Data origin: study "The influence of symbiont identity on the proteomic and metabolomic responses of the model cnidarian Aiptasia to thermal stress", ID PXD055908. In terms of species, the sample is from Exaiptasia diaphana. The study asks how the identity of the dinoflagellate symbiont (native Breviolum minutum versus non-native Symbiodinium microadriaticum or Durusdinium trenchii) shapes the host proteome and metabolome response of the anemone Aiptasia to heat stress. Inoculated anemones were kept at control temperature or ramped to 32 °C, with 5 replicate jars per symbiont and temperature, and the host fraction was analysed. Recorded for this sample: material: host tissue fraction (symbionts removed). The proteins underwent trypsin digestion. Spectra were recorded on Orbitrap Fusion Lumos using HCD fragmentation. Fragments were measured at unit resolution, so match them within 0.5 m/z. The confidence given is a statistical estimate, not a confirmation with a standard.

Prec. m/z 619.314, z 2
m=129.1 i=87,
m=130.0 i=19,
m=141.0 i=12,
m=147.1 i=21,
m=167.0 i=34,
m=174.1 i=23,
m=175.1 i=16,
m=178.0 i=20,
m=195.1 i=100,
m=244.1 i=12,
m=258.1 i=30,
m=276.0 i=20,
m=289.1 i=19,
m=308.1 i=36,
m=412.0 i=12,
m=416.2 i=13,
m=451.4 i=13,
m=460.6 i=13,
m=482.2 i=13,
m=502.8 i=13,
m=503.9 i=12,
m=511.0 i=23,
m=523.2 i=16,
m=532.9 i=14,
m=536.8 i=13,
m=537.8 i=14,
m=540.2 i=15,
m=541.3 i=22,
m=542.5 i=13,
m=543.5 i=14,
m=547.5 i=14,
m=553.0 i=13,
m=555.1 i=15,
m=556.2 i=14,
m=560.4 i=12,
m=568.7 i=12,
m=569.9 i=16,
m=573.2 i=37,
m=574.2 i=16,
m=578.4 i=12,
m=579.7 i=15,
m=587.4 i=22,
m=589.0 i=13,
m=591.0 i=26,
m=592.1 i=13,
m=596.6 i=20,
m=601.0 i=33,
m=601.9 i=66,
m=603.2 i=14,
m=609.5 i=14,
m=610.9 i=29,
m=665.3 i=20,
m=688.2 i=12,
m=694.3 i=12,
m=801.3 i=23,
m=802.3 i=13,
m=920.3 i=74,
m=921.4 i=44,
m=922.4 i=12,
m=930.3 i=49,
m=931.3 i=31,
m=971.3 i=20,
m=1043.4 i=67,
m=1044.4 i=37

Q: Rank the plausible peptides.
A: GHLENNPSLEK
Probability correct: 99%
Runners-up: n/a

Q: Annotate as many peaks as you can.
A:
ion	m/z
y(1)-H2O	129.1
y(1)	147.1
a(2)	167.0
b(2)	195.1
y(2)	276.0
b(3)	308.1
a(5)	523.2
y(5)	573.2
y(5)+i	574.2
b(6)	665.3
y(7)	801.3
y(7)+i	802.3
y(8)	930.3
y(8)+i	931.3
y(9)	1043.4
y(9)+i	1044.4